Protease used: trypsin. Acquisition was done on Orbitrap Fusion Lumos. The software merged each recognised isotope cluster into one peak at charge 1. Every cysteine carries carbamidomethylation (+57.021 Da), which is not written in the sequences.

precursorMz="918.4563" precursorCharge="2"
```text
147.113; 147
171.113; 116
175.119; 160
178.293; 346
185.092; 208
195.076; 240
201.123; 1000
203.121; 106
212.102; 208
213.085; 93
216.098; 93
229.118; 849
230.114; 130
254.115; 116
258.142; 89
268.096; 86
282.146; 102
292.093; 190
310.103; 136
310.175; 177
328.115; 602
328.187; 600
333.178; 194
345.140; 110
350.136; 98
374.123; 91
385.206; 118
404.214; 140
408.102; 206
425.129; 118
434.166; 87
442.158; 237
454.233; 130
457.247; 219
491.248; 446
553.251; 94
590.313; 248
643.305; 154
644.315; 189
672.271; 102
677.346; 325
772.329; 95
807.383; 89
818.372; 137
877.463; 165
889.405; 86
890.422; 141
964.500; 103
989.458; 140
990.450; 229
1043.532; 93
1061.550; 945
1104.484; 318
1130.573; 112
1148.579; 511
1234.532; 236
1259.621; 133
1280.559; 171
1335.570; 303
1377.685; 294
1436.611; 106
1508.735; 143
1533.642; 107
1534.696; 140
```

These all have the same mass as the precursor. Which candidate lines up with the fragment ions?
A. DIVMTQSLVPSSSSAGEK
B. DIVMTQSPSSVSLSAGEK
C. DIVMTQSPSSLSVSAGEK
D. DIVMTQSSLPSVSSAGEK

Pick C, DIVMTQSPSSLSVSAGEK. Matched b and y ion counts: 10 for A, 12 for B, 14 for C and 11 for D.

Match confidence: secure, 99%
Peak identities:
m/z 201.123: a2
m/z 1061.550: y11
m/z 229.118: b2
m/z 328.187: b3
m/z 1148.579: y12
m/z 491.248: y5
m/z 677.346: y7
m/z 1377.685: y14
m/z 590.313: y6
m/z 212.102: int TQ-H2O
m/z 185.092: int SP
m/z 333.178: y3
m/z 310.175: b3-H2O
m/z 877.463: y9
m/z 147.113: y1
m/z 1508.735: y15
m/z 404.214: y4
m/z 1259.621: y13-NH3
m/z 230.114: int TQ
m/z 385.206: int PSSL
m/z 1130.573: y12-H2O
m/z 345.140: int SAGE
m/z 964.500: y10
m/z 1043.532: y11-H2O
m/z 216.098: int QS
m/z 258.142: y2-H2O